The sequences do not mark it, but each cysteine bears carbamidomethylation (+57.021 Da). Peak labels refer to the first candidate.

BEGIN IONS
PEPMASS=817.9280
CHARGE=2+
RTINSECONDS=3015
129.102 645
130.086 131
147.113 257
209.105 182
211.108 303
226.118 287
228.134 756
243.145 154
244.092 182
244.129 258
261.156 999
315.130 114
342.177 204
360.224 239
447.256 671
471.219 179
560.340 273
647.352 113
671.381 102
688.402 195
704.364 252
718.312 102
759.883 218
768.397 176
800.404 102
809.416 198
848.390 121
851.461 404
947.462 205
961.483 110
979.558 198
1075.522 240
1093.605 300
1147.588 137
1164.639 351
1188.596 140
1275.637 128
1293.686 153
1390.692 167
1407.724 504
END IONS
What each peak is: 147.113 = y1, 261.156 = y2, 360.224 = y3, 447.256 = y4, 560.340 = y5, 688.402 = y6, 851.461 = y7, 979.558 = y8, 1093.605 = y9, 1164.639 = y10, 1293.686 = y11, 647.352 = y11(2+), 1407.724 = y12, 704.364 = y12(2+), 768.397 = y13(2+), 228.134 = b2, 342.177 = b3, 471.219 = b4, 947.462 = b8, 1075.522 = b9, 1188.596 = b10, 1275.637 = b11, 129.102 = y1-18, 130.086 = y1-17, 243.145 = y2-18, 244.129 = y2-17, 671.381 = y6-17, 1390.692 = y12-17, 759.883 = y13-17(2+), 211.108 = b2-17, 809.416 = precursor-17(2+), 244.092 = internal NE, 315.130 = internal NEA
Sequence: VQNEANKYQISVNK [high, 99%]
Formula: C70H115N21O24 | Calculated monoisotopic mass: 1633.8424 Da | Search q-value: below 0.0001 | Protein match: Fibrinogen beta chain (FGB, P02675) | Protein's organism: Homo sapiens | Precursor neutral mass: 1633.841 Da | Specificity: one end was not made by the enzyme | Residues whose order the peaks leave open: none

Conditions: The sample was obtained from Homo sapiens. Conditioned media (48 h supplement-free culture or L-PRF), 3 kDa ultrafiltration, BCA assay, 10 µg protein trypsin digested; 0.5 µg peptides on Ultimate 3000 nano-LC with Orbitrap Exploris 480, label-free quantitation. Sample details: material: L-PRF conditioned medium; extract: conditioned medium, 3 kDa ultrafiltration. Proteolysis: trypsin. Fragment ions were generated by HCD.